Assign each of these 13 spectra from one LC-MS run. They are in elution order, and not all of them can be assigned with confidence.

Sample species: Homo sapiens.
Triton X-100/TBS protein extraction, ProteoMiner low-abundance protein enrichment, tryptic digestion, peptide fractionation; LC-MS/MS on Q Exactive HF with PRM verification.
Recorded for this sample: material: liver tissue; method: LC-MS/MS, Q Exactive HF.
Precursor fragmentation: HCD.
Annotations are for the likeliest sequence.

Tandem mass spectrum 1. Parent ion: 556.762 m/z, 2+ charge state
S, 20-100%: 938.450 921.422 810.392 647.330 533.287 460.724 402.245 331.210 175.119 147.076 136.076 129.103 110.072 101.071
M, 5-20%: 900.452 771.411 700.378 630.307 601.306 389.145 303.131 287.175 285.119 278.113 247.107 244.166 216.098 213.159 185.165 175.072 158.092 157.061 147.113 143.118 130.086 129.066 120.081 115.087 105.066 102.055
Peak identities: [(175.119, "y(1) +R"), (331.210, "y(3) +GV"), (402.245, "y(4) +A"), (533.287, "y(5) +M"), (647.330, "y(6) +N"), (810.392, "y(7) +Y"), (938.450, "y(8) +Q"), (175.072, "b(2) +SS"), (303.131, "b(3) +Q"), (158.092, "y(1)-NH3"), (630.307, "y(6)-NH3"), (921.422, "y(8)-NH3"), (157.061, "b(2)-H2O"), (285.119, "b(3)-H2O"), (147.076, "a(2)"), (129.066, "internal-AG"), (216.098, "internal-SQ"), (278.113, "internal-YN"), (101.071, "imm Q"), (136.076, "imm Y")]
Interpretation: SSQYNMAGVR [near certain, 99%]

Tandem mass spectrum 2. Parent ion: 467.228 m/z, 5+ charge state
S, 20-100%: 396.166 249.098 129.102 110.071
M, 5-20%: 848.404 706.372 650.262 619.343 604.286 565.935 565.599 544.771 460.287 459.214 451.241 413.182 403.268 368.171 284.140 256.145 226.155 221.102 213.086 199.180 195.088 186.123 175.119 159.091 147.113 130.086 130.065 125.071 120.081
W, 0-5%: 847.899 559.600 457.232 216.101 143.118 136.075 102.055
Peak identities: [(147.113, "y(1) +K"), (403.268, "y(4) +AGK"), (619.343, "y(6) +SE"), (706.372, "y(7) +S"), (544.771, "y(11) 2+"), (847.899, "y(16) 2+"), (565.599, "y(16) 3+"), (284.140, "b(2) +PW"), (413.182, "b(3) +E"), (129.102, "y(1)-H2O"), (130.086, "y(1)-NH3"), (256.145, "a(2)"), (102.055, "imm E"), (110.071, "imm H"), (159.091, "imm W"), (565.935, "y(16) 3+ M+1"), (848.404, "y(16) 2+ M+1")]
Interpretation: PWEPKPDWAHTGSHSSEAGKK [very likely, 90%]

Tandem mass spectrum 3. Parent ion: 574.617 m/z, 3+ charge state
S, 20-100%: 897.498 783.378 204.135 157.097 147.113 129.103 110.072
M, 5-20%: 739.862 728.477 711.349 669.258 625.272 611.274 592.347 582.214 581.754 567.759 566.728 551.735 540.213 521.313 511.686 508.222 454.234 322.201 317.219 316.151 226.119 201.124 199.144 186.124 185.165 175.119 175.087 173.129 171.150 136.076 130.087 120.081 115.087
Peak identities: [(147.113, "y(1) +K"), (204.135, "y(2) +G"), (317.219, "y(3) +I"), (521.313, "y(5) +GF"), (592.347, "y(6) +A"), (897.498, "y(9) +PAH"), (711.349, "y(15) 2+"), (739.862, "y(16) 2+ +G"), (783.378, "y(17) 2+ +S"), (157.097, "b(1) +(carb)-L"), (130.087, "y(1)-NH3"), (186.124, "y(2)-H2O"), (226.119, "b(2)-H2O"), (129.103, "a(1)"), (110.072, "imm H"), (120.081, "imm F")]
Interpretation: (carb)-LSGGGSGHEPAHAGFIGK [near certain, 99%]

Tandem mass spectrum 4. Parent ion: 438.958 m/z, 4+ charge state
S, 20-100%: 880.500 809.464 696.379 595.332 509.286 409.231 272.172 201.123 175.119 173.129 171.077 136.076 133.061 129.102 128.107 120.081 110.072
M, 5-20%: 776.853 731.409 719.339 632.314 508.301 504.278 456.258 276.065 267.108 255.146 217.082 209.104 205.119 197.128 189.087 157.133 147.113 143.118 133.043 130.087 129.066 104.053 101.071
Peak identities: [(175.119, "y(1) +R"), (272.172, "y(2) +P"), (409.231, "y(3) +H"), (205.119, "y(3) 2+"), (508.301, "y(4) +V"), (595.332, "y(5) +S"), (696.379, "y(6) +T"), (809.464, "y(7) +L"), (880.500, "y(8) +A"), (509.286, "y(9) 2+ +H"), (719.339, "y(12) 2+ +C(cam)ME"), (776.853, "y(13) 2+ +D"), (201.123, "b(2) +VT"), (255.146, "y(2)-NH3"), (173.129, "a(2)"), (171.077, "internal-TS-H2O"), (189.087, "internal-TS"), (209.104, "internal-HA"), (217.082, "internal-TD"), (267.108, "internal-EH"), (276.065, "internal-DC(cam)"), (104.053, "imm M"), (110.072, "imm H"), (133.043, "imm C(cam)")]
Interpretation: VTDC(cam)MEHALTSVHPR [near certain, 99%]

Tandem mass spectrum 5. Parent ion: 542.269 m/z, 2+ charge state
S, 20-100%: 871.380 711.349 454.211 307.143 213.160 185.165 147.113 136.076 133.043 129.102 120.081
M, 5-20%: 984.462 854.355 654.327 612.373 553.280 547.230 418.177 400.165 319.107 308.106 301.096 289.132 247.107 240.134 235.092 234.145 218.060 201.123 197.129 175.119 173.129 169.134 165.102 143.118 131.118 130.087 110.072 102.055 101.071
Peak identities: [(147.113, "y(1) +K"), (307.143, "y(2) +C(cam)"), (454.211, "y(3) +F"), (553.280, "y(4) +V"), (654.327, "y(5) +T"), (711.349, "y(6) +G"), (871.380, "y(7) +C(cam)"), (984.462, "y(8) +L"), (213.160, "b(2) +VL"), (129.102, "y(1)-H2O"), (130.087, "y(1)-NH3"), (289.132, "y(2)-H2O"), (854.355, "y(7)-NH3"), (185.165, "a(2)"), (173.129, "internal-TV-CO"), (201.123, "internal-TV"), (218.060, "internal-C(cam)G"), (301.096, "internal-C(cam)GT-H2O"), (308.106, "internal-FC(cam)"), (319.107, "internal-C(cam)GT"), (418.177, "internal-C(cam)GTV"), (120.081, "imm F"), (133.043, "imm C(cam)")]
Interpretation: VLC(cam)GTVFC(cam)K [near certain, 99%]

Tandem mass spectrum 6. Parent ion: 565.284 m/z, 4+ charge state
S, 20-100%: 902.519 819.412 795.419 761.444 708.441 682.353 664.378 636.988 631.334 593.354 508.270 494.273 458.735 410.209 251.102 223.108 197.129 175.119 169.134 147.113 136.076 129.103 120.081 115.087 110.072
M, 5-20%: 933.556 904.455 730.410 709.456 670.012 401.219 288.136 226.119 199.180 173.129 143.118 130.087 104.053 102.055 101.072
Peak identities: [(175.119, "y(1) +R"), (664.378, "y(5)"), (795.419, "y(6) +M"), (636.988, "y(16) 3+"), (670.012, "y(17) 3+ +V"), (251.102, "b(2) +SY"), (223.108, "a(2)"), (169.134, "internal-VP-CO"), (197.129, "internal-VP"), (101.072, "imm Q"), (104.053, "imm M"), (110.072, "imm H"), (120.081, "imm F"), (136.076, "imm Y")]
Interpretation: SYVPRPLSSHSDHMTFLQR [very likely, 90%]

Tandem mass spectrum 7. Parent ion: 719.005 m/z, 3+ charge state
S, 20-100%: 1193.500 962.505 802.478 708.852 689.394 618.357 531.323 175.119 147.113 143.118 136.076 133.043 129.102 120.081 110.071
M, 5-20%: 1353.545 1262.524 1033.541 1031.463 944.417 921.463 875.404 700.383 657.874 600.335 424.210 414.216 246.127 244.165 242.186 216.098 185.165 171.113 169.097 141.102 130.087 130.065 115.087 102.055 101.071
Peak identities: [(175.119, "y(1) +R"), (531.323, "y(5)"), (618.357, "y(6) +S"), (689.394, "y(7) +A"), (802.478, "y(8) +L"), (962.505, "y(9) +C(cam)"), (1033.541, "y(10) +A"), (414.216, "b(3) +YLH"), (875.404, "b(7)"), (1193.500, "b(10) +SC(cam)A"), (1353.545, "b(11) +C(cam)"), (944.417, "b(8)-H2O"), (216.098, "internal-ASG"), (110.071, "imm H"), (133.043, "imm C(cam)"), (136.076, "imm Y")]
Interpretation: YLHPNSYSC(cam)AC(cam)LASGSVLR [near certain, 99%]

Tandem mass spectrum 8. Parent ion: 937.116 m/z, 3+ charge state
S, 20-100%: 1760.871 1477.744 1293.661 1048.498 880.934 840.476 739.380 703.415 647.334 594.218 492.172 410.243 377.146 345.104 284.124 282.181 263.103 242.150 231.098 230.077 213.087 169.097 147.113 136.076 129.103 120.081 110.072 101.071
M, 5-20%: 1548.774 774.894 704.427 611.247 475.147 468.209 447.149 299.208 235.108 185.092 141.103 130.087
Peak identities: [(147.113, "y(1) +K"), (703.415, "y(6)"), (840.476, "y(7) +H"), (1293.661, "y(12)"), (647.334, "y(12) 2+"), (1477.744, "y(14) +PS"), (739.380, "y(14) 2+"), (1548.774, "y(15) +A"), (774.894, "y(15) 2+"), (1760.871, "y(17) +PD"), (880.934, "y(17) 2+"), (263.103, "b(2) +FD"), (377.146, "b(3) +N"), (492.172, "b(4) +D"), (129.103, "y(1)-H2O"), (130.087, "y(1)-NH3"), (475.147, "b(4)-NH3"), (235.108, "a(2)"), (141.103, "internal-PA-CO"), (169.097, "internal-PA"), (185.092, "internal-PS"), (213.087, "internal-PD"), (230.077, "internal-DN"), (242.150, "internal-LQ"), (282.181, "internal-PAL"), (284.124, "internal-PDA"), (345.104, "internal-DND"), (410.243, "internal-PALQ"), (468.209, "internal-PDAPS"), (101.071, "imm Q"), (110.072, "imm H"), (120.081, "imm F")]
Interpretation: FDNDFPALQPDAPSPGPSDHPLFQAK picked at isotope +1 [very likely, 90%]

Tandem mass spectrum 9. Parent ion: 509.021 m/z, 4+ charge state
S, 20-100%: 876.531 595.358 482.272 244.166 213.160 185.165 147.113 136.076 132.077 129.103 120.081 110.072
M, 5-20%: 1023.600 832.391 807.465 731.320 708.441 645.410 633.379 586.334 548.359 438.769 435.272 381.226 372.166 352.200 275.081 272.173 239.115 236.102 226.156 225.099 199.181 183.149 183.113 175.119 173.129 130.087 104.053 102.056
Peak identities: [(147.113, "y(1) +K"), (244.166, "y(2) +P"), (381.226, "y(3) +H"), (482.272, "y(4) +T"), (595.358, "y(5) +L"), (708.441, "y(6) +L"), (876.531, "y(8) +PA"), (438.769, "y(8) 2+"), (1023.600, "y(9) +F"), (213.160, "b(2) +VL"), (129.103, "y(1)-H2O"), (130.087, "y(1)-NH3"), (226.156, "y(2)-H2O"), (185.165, "a(2)"), (225.099, "internal-SH"), (239.115, "internal-TH"), (275.081, "internal-NC(cam)"), (352.200, "internal-LTH"), (372.166, "internal-SHF"), (110.072, "imm H"), (120.081, "imm F")]
Interpretation: VLNC(cam)DALSHFPALLTHPK [near certain, 99%]

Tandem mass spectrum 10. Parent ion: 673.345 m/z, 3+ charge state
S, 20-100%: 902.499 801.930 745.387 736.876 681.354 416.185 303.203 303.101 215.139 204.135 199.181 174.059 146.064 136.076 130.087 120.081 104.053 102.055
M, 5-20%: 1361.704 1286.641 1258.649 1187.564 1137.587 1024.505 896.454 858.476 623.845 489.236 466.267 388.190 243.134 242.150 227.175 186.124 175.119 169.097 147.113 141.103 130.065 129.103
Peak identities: [(204.135, "y(2) +KG"), (303.203, "y(3) +V"), (466.267, "y(4) +Y"), (902.499, "y(8)"), (623.845, "y(11) 2+ +TSR"), (1361.704, "y(12) +D"), (681.354, "y(12) 2+"), (745.387, "y(13) 2+ +Q"), (801.930, "y(14) 2+ +I"), (858.476, "y(15) 2+ +L"), (174.059, "b(1) +(ac)-M"), (303.101, "b(2) +E"), (416.185, "b(3) +L"), (186.124, "y(2)-H2O"), (736.876, "y(13)-NH3 2+"), (146.064, "a(1)"), (388.190, "a(3)"), (199.181, "internal-LI-CO"), (215.139, "internal-EL-CO"), (227.175, "internal-LI"), (242.150, "internal-IQ"), (243.134, "internal-EL"), (102.055, "imm E"), (104.053, "imm M"), (136.076, "imm Y")]
Interpretation: (ac)-MELIQDTSRPPLEYVKG [near certain, 99%]

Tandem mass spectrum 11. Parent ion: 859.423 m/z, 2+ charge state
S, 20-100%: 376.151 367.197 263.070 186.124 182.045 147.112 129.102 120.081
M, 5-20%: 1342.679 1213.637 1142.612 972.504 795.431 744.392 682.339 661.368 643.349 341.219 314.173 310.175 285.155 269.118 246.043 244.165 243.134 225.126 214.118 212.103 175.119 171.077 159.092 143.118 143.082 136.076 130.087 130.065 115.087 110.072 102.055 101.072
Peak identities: [(310.175, "y(2) +KY"), (367.197, "y(3) +G"), (643.349, "y(5) +YL"), (744.392, "y(6) +T"), (972.504, "y(8) +LD"), (1142.612, "y(10) +GI"), (1213.637, "y(11) +A"), (1342.679, "y(12) +E"), (263.070, "b(2) +DM(ox)"), (376.151, "b(3) +L"), (682.339, "b(7)-CH4SO"), (314.173, "internal-LEA"), (102.055, "imm E"), (136.076, "imm Y")]
Interpretation: DM(ox)LEAGILDTYLGKY [near certain, 99%]

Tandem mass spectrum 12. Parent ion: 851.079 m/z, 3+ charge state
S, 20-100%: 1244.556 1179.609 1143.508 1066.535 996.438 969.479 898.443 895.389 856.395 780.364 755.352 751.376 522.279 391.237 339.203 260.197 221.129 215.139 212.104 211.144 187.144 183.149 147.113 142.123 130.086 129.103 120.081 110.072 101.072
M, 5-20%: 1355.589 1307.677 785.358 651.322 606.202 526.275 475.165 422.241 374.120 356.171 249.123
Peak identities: [(147.113, "y(1) +K"), (260.197, "y(2) +I"), (391.237, "y(3) +M"), (522.279, "y(4) +M"), (651.322, "y(5) +E"), (780.364, "y(6) +E"), (895.389, "y(7) +D"), (996.438, "y(8) +T"), (1143.508, "y(9) +F"), (1244.556, "y(10) +T"), (215.139, "b(2) +IT"), (751.376, "b(7)"), (898.443, "b(8) +F"), (969.479, "b(9) +A"), (1066.535, "b(10) +P"), (1179.609, "b(11) +L"), (1307.677, "b(12) +Q"), (129.103, "y(1)-H2O"), (130.086, "y(1)-NH3"), (1355.589, "y(11)-NH3"), (187.144, "a(2)"), (183.149, "internal-PL-CO"), (211.144, "internal-PL"), (221.129, "internal-TF-CO"), (249.123, "internal-TF"), (339.203, "internal-PLQ"), (356.171, "internal-HFA"), (374.120, "internal-DEE"), (475.165, "internal-TDEE"), (101.072, "imm Q"), (110.072, "imm H"), (120.081, "imm F")]
Interpretation: ITNN(deam)GIHFAPLQTFTDEEMMIK [likely, 80%]; ITN(deam)NGIHFAPLQTFTDEEMMIK [long shot, 15%]
Too few site-determining ions to place the modification firmly.

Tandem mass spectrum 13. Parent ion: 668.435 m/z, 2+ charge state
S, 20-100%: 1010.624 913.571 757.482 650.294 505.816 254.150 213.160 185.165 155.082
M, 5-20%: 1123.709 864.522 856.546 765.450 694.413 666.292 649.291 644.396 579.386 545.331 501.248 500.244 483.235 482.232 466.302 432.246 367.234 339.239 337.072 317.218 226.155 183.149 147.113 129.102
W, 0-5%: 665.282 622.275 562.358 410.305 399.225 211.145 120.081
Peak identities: [(147.113, "y(1) +K"), (317.218, "y(3) +AV"), (432.246, "y(4) +D"), (545.331, "y(5) +L"), (644.396, "y(6) +V"), (757.482, "y(7) +L"), (856.546, "y(8) +V"), (913.571, "y(9) +G"), (1010.624, "y(10) +P"), (505.816, "y(10) 2+"), (1123.709, "y(11) +L"), (562.358, "y(11) 2+"), (213.160, "b(2) +LV"), (579.386, "b(6)"), (129.102, "y(1)-H2O"), (185.165, "a(2)"), (155.082, "internal-PG"), (183.149, "internal-LP-CO"), (211.145, "internal-LP"), (254.150, "internal-PGV"), (367.234, "internal-VLPG"), (399.225, "internal-VLDA"), (466.302, "internal-PGVLV")]
Interpretation: LVLPGVLVLDAVK [near certain, 99%]